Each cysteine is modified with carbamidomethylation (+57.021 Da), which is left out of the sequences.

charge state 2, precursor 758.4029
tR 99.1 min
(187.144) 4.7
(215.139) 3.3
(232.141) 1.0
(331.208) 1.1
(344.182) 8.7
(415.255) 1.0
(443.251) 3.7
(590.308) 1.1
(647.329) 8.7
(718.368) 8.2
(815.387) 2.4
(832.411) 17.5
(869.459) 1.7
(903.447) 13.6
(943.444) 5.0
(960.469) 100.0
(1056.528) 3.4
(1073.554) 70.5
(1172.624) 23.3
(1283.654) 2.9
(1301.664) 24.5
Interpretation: TIEVLGANAGCVVGR - secure, 99%
Chemical formula: C63H110N20O21S; Precursor mass error: +2.5 ppm; Bonds covered: 11 of 14; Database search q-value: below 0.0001; Source protein: Mitochondrial-processing peptidase alpha subunit, putative (BN1205_046660, B9PUJ6); Residues: 195-209; Organism: Toxoplasma gondii; Observed mass: 1514.791 Da
What each peak is: 232.141 y2 | 331.208 y3 | 590.308 y5 | 647.329 y6 | 718.368 y7 | 832.411 y8 | 903.447 y9 | 960.469 y10 | 1073.554 y11 | 1172.624 y12 | 1301.664 y13 | 215.139 b2 | 344.182 b3 | 443.251 b4 | 815.387 y8-NH3 | 943.444 y10-NH3 | 1056.528 y11-NH3 | 1283.654 y13-H2O | 187.144 a2 | 415.255 a4

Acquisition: Species in the dataset: Homo sapiens and Toxoplasma gondii RH. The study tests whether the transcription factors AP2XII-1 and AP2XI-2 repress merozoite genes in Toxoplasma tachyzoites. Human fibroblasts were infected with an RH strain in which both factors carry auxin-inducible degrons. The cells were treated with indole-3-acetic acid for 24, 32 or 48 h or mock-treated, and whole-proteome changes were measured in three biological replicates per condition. Recorded for this sample: strain: RH AP2XII-1 mAID / AP2XI-2 mAID; material: infected human foreskin fibroblast cells; genotype: AP2XII-1 and AP2XI-2 conditional double knockdown (auxin-inducible degron); treatment: indole-3-acetic acid (AP2 depletion); time: 48 h; medium: DMEM with 10% fetal bovine serum. Peptides were produced with trypsin as the protease. Spectra from Q Exactive HF.